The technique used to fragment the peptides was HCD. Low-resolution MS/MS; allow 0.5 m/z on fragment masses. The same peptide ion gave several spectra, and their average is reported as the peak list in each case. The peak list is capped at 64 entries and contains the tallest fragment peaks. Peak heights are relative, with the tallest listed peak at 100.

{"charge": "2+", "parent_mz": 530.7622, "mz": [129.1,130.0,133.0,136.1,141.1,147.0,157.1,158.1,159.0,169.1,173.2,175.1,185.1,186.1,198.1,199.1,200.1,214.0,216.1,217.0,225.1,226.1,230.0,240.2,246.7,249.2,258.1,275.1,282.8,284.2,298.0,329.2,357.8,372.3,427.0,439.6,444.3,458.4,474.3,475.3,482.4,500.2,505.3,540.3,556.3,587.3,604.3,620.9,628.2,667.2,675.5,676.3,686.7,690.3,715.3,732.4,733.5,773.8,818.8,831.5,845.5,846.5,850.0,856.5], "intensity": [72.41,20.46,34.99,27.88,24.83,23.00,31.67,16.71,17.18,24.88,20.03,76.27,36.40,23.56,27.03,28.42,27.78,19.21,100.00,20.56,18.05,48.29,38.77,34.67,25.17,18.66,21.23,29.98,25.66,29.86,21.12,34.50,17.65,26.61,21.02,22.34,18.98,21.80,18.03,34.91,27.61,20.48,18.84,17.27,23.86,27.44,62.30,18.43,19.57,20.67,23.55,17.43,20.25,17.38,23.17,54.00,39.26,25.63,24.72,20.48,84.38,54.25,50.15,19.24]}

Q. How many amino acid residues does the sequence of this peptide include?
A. Peptide length = 8 residues.

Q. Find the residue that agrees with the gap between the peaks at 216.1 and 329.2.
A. A difference of 113.1 is observed; it matches leucine or isoleucine (L/I), residue mass 113.1.

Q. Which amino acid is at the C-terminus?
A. Arginine, i.e. R.

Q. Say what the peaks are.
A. y1-H2O = 157.1, Imm-W = 159.0, y1 = 175.1, b2-H2O = 198.1, b2-NH3 = 199.1, b2 = 216.1, b3 = 329.2, y3 = 475.3, y4-NH3 = 587.3, y4 = 604.3, y5-NH3 = 715.3, y5 = 732.4, y6 = 845.5, y6 iso1 = 846.5

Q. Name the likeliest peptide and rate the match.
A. TNLQENWR
Chance of being right: 0.99